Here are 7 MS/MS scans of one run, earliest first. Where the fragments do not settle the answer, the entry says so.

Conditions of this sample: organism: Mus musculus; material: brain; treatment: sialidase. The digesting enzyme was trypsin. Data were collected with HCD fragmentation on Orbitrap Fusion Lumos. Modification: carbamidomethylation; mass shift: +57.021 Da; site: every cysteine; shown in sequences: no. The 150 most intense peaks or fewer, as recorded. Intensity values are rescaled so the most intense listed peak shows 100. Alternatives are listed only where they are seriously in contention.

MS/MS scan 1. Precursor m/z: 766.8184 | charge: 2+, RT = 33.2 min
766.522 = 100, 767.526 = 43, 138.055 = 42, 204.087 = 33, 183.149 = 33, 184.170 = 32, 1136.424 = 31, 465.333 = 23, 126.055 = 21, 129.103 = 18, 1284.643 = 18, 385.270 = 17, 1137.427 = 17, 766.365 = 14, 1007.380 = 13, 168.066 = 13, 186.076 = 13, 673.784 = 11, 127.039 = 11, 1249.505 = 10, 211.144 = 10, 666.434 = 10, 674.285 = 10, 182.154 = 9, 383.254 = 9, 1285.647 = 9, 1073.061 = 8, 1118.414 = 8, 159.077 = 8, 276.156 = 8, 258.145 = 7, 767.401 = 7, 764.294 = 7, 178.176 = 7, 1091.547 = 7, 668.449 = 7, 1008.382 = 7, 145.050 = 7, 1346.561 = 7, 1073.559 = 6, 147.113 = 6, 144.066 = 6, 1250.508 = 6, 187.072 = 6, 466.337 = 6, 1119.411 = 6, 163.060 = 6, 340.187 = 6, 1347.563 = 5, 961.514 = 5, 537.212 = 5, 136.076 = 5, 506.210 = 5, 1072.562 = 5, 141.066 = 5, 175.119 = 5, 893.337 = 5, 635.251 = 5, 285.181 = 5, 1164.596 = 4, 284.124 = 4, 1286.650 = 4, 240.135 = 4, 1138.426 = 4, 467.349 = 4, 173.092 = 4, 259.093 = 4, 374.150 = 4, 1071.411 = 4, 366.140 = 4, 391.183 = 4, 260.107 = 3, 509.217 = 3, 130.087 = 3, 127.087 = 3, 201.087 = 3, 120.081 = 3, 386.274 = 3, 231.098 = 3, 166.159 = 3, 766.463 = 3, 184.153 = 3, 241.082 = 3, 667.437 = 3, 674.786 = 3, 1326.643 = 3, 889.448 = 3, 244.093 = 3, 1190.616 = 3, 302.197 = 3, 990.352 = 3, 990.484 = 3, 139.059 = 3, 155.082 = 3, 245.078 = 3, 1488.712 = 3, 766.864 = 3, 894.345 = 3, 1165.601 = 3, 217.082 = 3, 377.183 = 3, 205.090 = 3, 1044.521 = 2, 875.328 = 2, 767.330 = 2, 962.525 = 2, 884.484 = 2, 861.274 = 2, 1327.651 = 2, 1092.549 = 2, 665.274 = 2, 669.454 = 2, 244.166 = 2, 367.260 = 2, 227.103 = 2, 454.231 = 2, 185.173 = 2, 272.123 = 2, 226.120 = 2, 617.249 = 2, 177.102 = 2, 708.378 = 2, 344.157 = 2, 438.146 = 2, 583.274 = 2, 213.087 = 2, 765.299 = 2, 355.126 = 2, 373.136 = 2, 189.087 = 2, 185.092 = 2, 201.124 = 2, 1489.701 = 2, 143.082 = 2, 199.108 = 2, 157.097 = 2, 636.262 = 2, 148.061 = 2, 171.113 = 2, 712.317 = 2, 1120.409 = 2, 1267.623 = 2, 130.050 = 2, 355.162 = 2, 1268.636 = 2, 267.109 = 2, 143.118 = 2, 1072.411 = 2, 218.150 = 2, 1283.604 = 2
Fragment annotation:
147.113  y1 +K
276.156  y2 +E
391.183  y3 +D
506.210  y4 +D
635.251  y5 +E
764.294  y6 +E
893.337  y7 +E
1007.380  y8 +N
1136.424  y9 +E
1249.505  y10 +I
1346.561  y11 +P
673.784  y11^2+
187.072  b2 +GE
284.124  b3 +P
129.103  y1-H2O
130.087  y1-NH3
258.145  y2-H2O
875.328  y7-H2O
990.352  y8-NH3
1118.414  y9-H2O
665.274  y11-NH3^2+
159.077  a2
340.187  int(EPI)
355.126  int(ENE-H2O)
373.136  int(ENE)
454.231  int(PIEN)
583.274  int(PIENE)
712.317  int(PIENEE)
674.285  y11^2+ isotope
674.786  y11^2+ 2nd isotope
765.299  y6 isotope
894.345  y7 isotope
1008.382  y8 isotope
1119.411  y9-H2O isotope
1120.409  y9-H2O 2nd isotope
1137.427  y9 isotope
1138.426  y9 2nd isotope
1250.508  y10 isotope
1347.563  y11 isotope
Suggested sequence: GEPIENEEEDDEK (prob. 0.99)
Modified residues: none; Calculated mass: 1531.6162 Da; Bonds covered: 11 of 12; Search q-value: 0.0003; From protein: Neural cell adhesion molecule 1 (Ncam1, P13595); Residues: 251-263; Residues the ladder does not order: G1-E2

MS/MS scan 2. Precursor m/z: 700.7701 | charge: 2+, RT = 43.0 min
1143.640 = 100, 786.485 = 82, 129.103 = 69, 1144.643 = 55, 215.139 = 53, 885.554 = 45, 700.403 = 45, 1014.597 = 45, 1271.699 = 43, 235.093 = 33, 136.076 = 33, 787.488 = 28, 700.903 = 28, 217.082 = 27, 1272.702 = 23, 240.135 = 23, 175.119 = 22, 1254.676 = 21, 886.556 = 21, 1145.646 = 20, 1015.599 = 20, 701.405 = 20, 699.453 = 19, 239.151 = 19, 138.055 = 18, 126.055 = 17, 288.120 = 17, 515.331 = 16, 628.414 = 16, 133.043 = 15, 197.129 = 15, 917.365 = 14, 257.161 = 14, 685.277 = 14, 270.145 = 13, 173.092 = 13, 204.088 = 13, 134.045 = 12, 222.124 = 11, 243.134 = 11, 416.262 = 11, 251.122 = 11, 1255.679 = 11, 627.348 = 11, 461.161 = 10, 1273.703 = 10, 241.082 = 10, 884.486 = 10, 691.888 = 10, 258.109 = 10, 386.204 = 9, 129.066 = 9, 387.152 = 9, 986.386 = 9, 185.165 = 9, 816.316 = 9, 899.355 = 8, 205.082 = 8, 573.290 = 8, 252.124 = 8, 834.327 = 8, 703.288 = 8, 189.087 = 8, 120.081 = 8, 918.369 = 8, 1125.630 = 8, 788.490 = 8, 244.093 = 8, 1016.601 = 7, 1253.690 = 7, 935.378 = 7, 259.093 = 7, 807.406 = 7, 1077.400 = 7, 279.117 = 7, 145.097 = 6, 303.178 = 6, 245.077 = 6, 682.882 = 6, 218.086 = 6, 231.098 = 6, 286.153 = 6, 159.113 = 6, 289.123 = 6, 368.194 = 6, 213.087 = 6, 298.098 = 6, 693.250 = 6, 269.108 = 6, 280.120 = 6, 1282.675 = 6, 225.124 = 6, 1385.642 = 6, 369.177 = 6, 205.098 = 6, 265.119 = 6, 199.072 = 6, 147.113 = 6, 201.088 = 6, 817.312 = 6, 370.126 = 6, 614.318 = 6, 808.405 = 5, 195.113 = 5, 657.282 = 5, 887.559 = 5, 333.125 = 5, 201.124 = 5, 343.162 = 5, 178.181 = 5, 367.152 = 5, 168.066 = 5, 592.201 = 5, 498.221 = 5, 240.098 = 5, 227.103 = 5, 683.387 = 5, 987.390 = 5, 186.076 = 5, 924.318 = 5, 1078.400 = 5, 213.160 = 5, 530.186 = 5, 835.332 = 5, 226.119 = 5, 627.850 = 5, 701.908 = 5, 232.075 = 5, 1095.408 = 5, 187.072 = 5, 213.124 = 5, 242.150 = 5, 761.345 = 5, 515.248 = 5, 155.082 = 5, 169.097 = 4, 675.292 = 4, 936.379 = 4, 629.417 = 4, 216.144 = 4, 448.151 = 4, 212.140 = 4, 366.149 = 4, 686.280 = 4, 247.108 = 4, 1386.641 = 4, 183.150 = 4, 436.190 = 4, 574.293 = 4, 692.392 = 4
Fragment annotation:
235.093  y2 +TD
243.134  b2 +EI
703.288  b5 +YCH
834.327  b6 +M
935.378  b7 +T
1095.408  b8 +C
217.082  y2-H2O
288.120  y3-H2O
448.151  y4-H2O
225.124  b2-H2O
685.277  b5-H2O
816.316  b6-H2O
917.365  b7-H2O
1077.400  b8-H2O
215.139  a2
675.292  a5
133.043  imm(C(cam))
136.076  imm(Y)
216.144  a2 isotope
218.086  y2-H2O isotope
289.123  y3-H2O isotope
686.280  b5-H2O isotope
817.312  b6-H2O isotope
835.332  b6 isotope
918.369  b7-H2O isotope
936.379  b7 isotope
1078.400  b8-H2O isotope
Suggested sequence: EIYCHMTCATD (prob. 0.99)
Modified residues: only the fixed ones; Calculated mass: 1399.5207 Da; Bonds covered: 6 of 10; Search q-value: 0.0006; Residues the ladder does not order: E1-I2, Y3-H5, T10-D11

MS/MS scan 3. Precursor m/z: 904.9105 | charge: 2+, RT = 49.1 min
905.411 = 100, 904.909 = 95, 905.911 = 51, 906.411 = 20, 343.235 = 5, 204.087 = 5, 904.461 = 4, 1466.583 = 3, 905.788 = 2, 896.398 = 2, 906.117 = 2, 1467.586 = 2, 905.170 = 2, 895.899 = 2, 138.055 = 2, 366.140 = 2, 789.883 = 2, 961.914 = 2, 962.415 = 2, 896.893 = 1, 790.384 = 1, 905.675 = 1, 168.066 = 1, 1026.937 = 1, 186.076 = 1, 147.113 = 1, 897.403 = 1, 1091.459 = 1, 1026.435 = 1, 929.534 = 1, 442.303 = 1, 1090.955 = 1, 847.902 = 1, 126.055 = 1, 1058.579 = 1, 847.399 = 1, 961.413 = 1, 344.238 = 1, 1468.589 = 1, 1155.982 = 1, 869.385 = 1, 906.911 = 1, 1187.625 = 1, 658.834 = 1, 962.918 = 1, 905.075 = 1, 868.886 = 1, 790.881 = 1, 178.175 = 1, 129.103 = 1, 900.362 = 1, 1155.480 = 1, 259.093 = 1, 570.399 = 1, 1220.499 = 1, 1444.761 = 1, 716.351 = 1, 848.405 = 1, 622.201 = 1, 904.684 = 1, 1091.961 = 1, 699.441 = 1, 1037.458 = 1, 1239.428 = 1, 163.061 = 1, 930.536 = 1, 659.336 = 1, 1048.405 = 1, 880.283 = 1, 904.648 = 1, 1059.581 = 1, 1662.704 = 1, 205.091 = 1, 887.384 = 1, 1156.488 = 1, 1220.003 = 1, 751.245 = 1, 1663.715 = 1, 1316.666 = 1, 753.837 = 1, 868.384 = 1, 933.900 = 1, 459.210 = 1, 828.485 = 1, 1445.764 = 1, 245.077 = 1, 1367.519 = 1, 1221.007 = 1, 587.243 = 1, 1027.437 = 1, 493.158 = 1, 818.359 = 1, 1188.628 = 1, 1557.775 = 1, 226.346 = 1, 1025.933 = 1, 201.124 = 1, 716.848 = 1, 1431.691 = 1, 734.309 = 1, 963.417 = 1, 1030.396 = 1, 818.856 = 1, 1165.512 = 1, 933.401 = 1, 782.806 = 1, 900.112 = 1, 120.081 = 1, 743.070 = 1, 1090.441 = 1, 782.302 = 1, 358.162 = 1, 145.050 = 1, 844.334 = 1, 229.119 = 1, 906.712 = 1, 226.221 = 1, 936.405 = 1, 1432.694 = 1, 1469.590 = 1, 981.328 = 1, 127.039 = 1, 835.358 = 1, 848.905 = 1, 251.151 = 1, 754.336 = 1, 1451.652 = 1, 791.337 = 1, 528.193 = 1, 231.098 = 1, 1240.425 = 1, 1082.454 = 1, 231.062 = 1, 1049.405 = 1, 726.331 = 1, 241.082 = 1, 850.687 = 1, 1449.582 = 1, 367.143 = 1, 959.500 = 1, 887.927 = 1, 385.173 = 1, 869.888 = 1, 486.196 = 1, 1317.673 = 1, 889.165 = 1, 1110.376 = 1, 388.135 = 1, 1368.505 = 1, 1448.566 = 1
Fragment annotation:
147.113  y1 +K
343.235  y3 +PV
442.303  y4 +V
570.399  y5 +K
699.441  y6 +E
828.485  y7 +E
929.534  y8 +T
1058.579  y9 +E
1187.625  y10 +E
1316.666  y11 +E
658.834  y11^2+
1431.691  y12 +D
716.351  y12^2+
789.883  y13^2+ +F
847.399  y14^2+ +D
231.062  b2 +DD
493.158  b4 +FD
622.201  b5 +E
751.245  b6 +E
880.283  b7 +E
981.328  b8 +T
1110.376  b9 +E
1239.428  b10 +E
1367.519  b11 +K
1466.583  b12 +V
1662.704  b14 +PV
129.103  y1-H2O
1448.566  b12-H2O
895.899  precursor-H2O^2+
904.909  precursor^2+
231.098  int(ET)
241.082  int(EE-H2O)
245.077  int(DE)
259.093  int(EE)
388.135  int(EEE)
120.081  imm(F)
344.238  y3 isotope
659.336  y11^2+ isotope
716.848  y12^2+ isotope
790.384  y13^2+ isotope
790.881  y13^2+ 2nd isotope
847.902  y14^2+ isotope
848.405  y14^2+ 2nd isotope
848.905  y14^2+ 3rd isotope
896.398  precursor-H2O^2+ isotope
896.893  precursor-H2O^2+ 2nd isotope
897.403  precursor-H2O^2+ 3rd isotope
905.411  precursor^2+ isotope
905.911  precursor^2+ 2nd isotope
906.411  precursor^2+ 3rd isotope
930.536  y8 isotope
1059.581  y9 isotope
1188.628  y10 isotope
1240.425  b10 isotope
1317.673  y11 isotope
1432.694  y12 isotope
1449.582  b12-H2O isotope
1467.586  b12 isotope
1468.589  b12 2nd isotope
1469.590  b12 3rd isotope
1663.715  b14 isotope
Suggested sequence: DDFDEEETEEKVPVK (prob. 0.99)
Modified residues: none; Calculated mass: 1807.8000 Da; Bonds covered: 13 of 14; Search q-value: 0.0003; From protein: Nucleophosmin (Npm1, Q61937); Residues: 178-192; Residues the ladder does not order: P13-V14

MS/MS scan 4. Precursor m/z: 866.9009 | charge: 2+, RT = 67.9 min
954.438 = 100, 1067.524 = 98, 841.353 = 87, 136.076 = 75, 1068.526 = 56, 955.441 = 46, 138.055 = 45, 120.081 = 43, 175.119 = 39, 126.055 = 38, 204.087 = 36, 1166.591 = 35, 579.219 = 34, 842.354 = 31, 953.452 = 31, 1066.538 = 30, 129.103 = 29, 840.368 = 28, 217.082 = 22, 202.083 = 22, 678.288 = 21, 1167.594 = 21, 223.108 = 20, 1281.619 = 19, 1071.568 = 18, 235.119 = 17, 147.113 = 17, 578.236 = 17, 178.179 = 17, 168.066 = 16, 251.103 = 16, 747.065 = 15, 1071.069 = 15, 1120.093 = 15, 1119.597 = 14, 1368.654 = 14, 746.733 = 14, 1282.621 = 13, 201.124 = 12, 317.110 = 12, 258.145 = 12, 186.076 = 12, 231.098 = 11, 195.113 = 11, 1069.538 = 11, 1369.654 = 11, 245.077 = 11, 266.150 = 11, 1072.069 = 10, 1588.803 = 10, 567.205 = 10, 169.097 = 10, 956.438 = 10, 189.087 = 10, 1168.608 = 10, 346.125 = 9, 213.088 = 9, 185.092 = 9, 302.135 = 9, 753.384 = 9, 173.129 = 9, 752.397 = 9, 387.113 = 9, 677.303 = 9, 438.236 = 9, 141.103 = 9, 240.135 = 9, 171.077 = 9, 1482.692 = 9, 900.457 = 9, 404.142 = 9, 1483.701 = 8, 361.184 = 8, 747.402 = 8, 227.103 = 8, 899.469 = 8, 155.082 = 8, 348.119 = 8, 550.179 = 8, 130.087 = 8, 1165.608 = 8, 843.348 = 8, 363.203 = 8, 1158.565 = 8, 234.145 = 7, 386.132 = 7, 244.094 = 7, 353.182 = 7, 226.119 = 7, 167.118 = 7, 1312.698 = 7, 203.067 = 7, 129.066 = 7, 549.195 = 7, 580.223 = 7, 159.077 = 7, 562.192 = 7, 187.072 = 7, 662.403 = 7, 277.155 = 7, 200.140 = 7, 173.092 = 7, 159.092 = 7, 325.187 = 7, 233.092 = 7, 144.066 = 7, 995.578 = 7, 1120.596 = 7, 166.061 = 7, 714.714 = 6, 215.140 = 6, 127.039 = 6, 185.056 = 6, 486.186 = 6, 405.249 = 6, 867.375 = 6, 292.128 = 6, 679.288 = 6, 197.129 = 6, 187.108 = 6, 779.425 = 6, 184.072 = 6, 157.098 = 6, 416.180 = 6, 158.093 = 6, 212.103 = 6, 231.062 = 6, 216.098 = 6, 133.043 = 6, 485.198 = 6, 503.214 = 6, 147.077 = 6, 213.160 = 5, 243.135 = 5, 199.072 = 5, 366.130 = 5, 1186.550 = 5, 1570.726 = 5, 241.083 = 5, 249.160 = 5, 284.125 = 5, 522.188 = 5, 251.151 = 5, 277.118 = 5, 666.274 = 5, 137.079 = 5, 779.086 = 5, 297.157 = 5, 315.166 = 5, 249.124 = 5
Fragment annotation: none made
Suggested sequence: none found

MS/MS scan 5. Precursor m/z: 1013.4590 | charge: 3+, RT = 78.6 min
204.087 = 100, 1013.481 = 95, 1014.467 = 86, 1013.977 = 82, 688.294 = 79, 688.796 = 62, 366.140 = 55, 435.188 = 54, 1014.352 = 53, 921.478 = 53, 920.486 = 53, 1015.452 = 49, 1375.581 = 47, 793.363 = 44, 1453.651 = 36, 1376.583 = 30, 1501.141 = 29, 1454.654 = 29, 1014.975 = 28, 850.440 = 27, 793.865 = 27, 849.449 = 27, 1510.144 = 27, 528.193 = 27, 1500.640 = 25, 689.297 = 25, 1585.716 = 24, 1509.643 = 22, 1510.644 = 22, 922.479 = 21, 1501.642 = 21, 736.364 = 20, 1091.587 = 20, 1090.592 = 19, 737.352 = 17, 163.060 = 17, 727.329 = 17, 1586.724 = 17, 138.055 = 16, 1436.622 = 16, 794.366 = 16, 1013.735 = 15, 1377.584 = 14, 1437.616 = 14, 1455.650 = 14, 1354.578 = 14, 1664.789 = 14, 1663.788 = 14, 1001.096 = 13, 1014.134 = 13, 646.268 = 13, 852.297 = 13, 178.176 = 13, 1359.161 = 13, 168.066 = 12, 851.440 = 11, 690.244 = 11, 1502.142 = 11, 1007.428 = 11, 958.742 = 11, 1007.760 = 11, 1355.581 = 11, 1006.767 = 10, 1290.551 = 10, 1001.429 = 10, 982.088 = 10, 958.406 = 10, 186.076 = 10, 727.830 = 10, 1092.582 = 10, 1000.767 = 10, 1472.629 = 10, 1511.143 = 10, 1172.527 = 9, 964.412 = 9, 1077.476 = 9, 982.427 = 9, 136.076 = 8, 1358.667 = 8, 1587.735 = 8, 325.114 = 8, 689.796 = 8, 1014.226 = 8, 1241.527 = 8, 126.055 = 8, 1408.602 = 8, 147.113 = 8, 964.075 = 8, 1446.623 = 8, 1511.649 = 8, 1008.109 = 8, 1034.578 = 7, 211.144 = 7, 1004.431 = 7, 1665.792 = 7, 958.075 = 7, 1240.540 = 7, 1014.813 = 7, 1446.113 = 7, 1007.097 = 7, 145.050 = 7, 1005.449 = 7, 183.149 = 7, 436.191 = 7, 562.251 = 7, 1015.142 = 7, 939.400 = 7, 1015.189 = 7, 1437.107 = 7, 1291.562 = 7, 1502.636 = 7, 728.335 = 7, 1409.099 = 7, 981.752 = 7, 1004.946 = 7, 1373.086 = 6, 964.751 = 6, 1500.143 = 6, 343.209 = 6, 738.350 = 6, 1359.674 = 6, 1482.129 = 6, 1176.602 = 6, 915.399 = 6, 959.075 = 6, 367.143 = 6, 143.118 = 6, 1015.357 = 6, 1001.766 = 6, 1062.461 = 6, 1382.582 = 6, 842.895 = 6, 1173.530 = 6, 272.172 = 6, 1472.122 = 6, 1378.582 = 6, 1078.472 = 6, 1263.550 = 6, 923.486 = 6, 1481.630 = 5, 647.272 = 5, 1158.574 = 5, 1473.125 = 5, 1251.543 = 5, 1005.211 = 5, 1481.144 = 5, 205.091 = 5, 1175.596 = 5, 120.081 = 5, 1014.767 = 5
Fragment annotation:
1375.581  y12
688.294  y12^2+
1585.716  y14 +PI
793.363  y14^2+
842.895  y15^2+ +V
1077.476  b9
1240.540  b10 +Y
1354.578  b11 +N
1453.651  b12 +V
1663.788  b14 +PI
1436.622  b12-NH3
528.193  int(PEGDE)
136.076  imm(Y)
688.796  y12^2+ isotope
689.297  y12^2+ 2nd isotope
689.796  y12^2+ 3rd isotope
793.865  y14^2+ isotope
794.366  y14^2+ 2nd isotope
1078.472  b9 isotope
1355.581  b11 isotope
1376.583  y12 isotope
1377.584  y12 2nd isotope
1378.582  y12 3rd isotope
1437.616  b12-NH3 isotope
1454.654  b12 isotope
1455.650  b12 2nd isotope
1586.724  y14 isotope
1587.735  y14 2nd isotope
1664.789  b14 isotope
1665.792  b14 2nd isotope
Suggested sequence: LLNQ(deam)EEGEYYNVPIPEGDEEGNMELR (prob. 0.60) / LLN(deam)QEEGEYYNVPIPEGDEEGNMELR (prob. 0.25)

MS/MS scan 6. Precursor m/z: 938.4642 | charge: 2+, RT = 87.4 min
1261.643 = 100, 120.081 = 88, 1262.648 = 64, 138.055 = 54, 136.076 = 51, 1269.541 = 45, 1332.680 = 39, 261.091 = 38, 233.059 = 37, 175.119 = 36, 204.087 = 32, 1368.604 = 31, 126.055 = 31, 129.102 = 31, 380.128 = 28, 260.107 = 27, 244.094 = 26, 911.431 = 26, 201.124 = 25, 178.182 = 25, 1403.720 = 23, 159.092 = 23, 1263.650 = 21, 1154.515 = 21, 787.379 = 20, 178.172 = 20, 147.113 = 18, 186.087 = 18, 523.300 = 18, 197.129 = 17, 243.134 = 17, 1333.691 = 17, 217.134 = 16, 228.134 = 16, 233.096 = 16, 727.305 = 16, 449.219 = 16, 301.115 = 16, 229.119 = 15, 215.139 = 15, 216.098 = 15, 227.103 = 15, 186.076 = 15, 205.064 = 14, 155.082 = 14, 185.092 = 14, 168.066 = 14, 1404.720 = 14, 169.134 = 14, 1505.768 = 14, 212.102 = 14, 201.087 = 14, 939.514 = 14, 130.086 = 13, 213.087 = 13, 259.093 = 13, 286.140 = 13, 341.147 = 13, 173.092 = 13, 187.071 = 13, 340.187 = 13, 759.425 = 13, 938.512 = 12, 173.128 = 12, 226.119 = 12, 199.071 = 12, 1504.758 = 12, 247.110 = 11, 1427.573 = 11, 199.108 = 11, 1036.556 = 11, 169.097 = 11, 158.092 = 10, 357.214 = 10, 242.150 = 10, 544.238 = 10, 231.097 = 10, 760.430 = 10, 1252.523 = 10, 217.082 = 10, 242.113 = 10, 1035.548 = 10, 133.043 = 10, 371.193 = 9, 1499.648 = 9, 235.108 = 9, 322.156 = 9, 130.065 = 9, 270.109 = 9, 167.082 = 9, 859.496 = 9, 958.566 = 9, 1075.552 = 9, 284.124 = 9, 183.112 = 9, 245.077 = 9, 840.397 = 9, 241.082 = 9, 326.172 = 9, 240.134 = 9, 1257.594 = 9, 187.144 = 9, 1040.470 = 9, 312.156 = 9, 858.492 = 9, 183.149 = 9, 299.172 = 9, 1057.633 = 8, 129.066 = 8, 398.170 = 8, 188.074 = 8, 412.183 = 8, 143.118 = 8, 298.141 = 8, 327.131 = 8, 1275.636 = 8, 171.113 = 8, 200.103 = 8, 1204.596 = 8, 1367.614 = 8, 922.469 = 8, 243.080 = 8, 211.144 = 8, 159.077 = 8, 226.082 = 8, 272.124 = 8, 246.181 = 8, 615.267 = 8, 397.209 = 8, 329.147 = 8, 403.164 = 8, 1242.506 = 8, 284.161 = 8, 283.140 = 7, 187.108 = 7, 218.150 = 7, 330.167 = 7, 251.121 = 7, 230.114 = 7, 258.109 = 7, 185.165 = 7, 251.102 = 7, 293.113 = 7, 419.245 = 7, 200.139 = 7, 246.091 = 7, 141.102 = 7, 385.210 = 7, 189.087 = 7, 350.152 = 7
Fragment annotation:
175.119  y1 +R
922.469  y8
1035.548  y9 +L
1261.643  y11 +PE
1332.680  y12 +A
1403.720  y13 +A
1504.758  y14 +T
244.094  b2 +NE
301.115  b3 +G
544.238  b6 +ATA
615.267  b7 +A
158.092  y1-NH3
226.082  b2-H2O
216.098  a2
212.102  int(GAT-H2O)
230.114  int(GAT)
240.134  int(AAP)
258.109  int(EGA)
298.141  int(APE)
312.156  int(ELS-H2O)
330.167  int(ELS)
340.187  int(PEL)
120.081  imm(F)
1036.556  y9 isotope
1262.648  y11 isotope
1263.650  y11 2nd isotope
1333.691  y12 isotope
1404.720  y13 isotope
1505.768  y14 isotope
Suggested sequence: NEGATAAPELSALEEAFR (prob. 0.90)
Modified residues: none; Calculated mass: 1874.9010 Da; Bonds covered: 9 of 17; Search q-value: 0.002; From protein: Tubulin polymerization-promoting protein (Tppp, Q7TQD2); Residues: 38-55; Residues the ladder does not order: N1-E2, P8-E9, S11-F17

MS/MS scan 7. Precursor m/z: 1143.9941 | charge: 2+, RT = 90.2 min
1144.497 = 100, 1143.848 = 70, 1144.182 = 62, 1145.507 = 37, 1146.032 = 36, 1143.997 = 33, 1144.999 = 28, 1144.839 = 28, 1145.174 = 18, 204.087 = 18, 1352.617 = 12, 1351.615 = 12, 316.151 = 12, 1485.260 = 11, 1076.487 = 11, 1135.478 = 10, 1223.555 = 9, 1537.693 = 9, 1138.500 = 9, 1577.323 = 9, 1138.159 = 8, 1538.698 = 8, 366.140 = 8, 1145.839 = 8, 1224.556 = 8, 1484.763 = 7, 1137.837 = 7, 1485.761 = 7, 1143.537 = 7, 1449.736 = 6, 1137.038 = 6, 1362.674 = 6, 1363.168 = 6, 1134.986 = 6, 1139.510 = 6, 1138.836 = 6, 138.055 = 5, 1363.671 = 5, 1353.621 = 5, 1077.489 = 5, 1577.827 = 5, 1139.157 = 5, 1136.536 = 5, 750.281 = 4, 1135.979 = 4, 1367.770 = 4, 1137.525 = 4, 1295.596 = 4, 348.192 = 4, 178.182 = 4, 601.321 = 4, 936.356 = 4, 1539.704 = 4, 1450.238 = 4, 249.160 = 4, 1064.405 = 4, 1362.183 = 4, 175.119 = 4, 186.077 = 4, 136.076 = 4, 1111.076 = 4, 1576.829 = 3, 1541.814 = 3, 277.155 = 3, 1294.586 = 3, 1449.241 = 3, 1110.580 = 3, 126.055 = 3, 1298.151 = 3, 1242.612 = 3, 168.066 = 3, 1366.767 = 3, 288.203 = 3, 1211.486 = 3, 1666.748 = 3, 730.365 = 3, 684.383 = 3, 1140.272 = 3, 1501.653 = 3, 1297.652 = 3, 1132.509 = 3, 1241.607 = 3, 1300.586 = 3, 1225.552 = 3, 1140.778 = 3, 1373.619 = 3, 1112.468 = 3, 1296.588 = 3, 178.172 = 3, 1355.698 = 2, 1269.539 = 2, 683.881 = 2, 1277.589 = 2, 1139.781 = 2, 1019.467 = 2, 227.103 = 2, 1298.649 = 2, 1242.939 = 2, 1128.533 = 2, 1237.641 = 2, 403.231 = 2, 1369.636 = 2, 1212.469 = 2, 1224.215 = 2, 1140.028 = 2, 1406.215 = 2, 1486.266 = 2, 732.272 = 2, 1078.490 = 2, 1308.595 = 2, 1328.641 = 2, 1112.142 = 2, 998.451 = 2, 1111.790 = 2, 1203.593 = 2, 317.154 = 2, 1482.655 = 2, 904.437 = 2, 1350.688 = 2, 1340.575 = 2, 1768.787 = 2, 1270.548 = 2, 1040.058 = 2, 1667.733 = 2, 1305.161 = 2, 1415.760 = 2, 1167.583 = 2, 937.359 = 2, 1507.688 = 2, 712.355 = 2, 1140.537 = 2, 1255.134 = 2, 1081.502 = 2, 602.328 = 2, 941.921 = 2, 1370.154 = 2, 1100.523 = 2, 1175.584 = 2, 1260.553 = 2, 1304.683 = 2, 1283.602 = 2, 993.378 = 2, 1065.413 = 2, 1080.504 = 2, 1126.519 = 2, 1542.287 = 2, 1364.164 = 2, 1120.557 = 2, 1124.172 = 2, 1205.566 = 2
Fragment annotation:
175.119  y1 +R
288.203  y2 +I
403.231  y3 +D
904.437  y8
1019.467  y9 +D
1076.487  y10 +G
1223.555  y11 +F
1294.586  y12 +A
1351.615  y13 +G
1537.693  y14 +W
1666.748  y15 +E
998.451  y18^2+ +IN(deam)T
750.281  b6
936.356  b7 +W
993.378  b8 +G
1211.486  b10 +AF
732.272  b6-H2O
1134.986  precursor-H2O^2+
1135.478  precursor-NH3^2+
937.359  b7 isotope
1077.489  y10 isotope
1078.490  y10 2nd isotope
1135.979  precursor-NH3^2+ isotope
1224.556  y11 isotope
1225.552  y11 2nd isotope
1295.596  y12 isotope
1352.617  y13 isotope
1353.621  y13 2nd isotope
1538.698  y14 isotope
1539.704  y14 2nd isotope
Suggested sequence: MCIN(deam)TEWGAFGDDGSLEDIR (prob. 0.95)
Modified residues: deamidation on N4; Calculated mass: 2285.9569 Da; Bonds covered: 12 of 19; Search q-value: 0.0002; Residues the ladder does not order: M1-C2, I3-T5, D13-E17